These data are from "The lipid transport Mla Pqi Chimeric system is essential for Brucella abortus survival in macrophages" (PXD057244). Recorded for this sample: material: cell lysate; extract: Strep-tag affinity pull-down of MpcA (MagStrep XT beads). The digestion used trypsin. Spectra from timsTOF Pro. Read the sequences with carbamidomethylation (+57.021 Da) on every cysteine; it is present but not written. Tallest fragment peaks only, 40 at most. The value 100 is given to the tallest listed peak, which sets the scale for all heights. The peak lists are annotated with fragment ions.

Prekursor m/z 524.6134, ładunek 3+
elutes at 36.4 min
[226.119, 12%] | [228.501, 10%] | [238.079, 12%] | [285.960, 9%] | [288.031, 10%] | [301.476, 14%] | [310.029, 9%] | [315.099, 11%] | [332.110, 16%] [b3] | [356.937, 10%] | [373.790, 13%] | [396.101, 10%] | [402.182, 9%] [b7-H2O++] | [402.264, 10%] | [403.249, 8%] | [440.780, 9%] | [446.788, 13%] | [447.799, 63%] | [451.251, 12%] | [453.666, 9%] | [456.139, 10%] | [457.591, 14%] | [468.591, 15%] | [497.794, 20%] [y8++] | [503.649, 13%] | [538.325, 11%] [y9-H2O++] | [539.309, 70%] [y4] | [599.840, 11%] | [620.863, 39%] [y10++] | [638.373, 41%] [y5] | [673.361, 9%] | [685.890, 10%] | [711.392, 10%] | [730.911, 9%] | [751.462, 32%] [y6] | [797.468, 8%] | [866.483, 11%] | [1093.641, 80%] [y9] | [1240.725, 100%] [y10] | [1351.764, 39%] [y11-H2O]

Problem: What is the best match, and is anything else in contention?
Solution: DSEFVDKLVHINR, very high, 99%

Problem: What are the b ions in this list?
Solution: b3.

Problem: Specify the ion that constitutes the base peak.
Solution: m/z 1240.725: y10, the last 10 residues (FVDKLVHINR), charge 1+.